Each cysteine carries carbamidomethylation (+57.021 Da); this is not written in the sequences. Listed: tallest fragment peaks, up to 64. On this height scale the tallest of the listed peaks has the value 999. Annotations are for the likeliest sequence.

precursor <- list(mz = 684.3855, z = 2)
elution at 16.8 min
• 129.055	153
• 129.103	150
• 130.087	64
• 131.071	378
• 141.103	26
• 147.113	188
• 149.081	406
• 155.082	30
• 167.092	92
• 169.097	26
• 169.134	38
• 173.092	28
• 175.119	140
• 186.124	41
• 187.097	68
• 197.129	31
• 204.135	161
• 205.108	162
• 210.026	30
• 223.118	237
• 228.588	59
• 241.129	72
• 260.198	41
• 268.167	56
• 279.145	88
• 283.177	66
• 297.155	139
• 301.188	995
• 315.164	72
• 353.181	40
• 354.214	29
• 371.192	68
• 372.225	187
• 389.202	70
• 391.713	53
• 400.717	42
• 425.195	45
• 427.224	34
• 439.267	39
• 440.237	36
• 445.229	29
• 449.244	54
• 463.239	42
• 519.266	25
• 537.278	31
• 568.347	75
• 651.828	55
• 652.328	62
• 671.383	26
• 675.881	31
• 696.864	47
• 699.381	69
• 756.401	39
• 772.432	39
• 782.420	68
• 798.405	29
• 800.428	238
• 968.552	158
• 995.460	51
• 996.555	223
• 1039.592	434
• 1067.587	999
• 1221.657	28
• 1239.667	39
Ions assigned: y1 at 147.11, y2 at 204.14, y3 at 301.19, y4 at 372.23, y6 at 568.35, b7 at 699.38, b8 at 800.43, b8^2 at 400.72, b9^2 at 449.24, b10 at 996.56, b11 at 1067.59, b13 at 1221.66, y1-H2O at 129.10, y1-NH3 at 130.09, y2-H2O at 186.12, y3-H2O at 283.18, y4-H2O at 354.21, b8-H2O at 782.42, b8-H2O^2 at 391.71, b9-H2O^2 at 440.24, a7 at 671.38, a8 at 772.43, a10 at 968.55, a11 at 1039.59, parent-NH3^2 at 675.88, int AP-CO at 141.10, int PG at 155.08, int AP at 169.10, int PV-CO at 169.13, int PV at 197.13, int PVA at 268.17, int TSVT at 389.20
Ranking:
1. SRAPTSVTPVAPGK [firm]
Mods: none | Error: -0.3 ppm | Explained intensity: 62% | Cleavages seen: 7 of 13 | Measured neutral mass: 1366.756 Da

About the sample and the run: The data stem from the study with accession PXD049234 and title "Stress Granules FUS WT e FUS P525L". Taxonomy: Homo sapiens. Conditions of this sample: material: stress granule immunoprecipitate; genotype: FUS P525L; treatment: anti-GFP pull-down (GFP-G3BP1); stress: sodium arsenite 0.5 mM. Protease for the digest: trypsin. Instrument and fragmentation method: Orbitrap Exploris 480, HCD.